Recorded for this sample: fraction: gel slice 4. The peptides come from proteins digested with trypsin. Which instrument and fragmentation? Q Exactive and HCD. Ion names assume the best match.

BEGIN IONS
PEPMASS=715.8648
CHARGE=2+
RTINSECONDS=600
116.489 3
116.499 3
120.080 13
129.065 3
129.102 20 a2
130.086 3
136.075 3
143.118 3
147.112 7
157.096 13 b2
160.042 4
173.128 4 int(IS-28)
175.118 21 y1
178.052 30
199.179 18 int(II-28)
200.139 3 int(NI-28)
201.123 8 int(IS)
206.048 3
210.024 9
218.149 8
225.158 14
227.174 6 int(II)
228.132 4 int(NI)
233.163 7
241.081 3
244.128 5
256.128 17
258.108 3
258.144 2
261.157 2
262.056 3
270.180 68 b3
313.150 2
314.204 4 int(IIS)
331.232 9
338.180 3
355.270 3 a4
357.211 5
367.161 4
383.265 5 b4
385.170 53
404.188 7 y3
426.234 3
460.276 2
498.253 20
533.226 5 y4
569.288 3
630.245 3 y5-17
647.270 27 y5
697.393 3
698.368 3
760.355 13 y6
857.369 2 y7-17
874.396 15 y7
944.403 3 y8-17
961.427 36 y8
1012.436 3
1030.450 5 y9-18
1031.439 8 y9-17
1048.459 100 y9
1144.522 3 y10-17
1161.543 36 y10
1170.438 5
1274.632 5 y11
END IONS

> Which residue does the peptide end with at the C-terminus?
Arginine, symbol R.

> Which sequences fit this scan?
GVIISSNINENDR, probability 0.99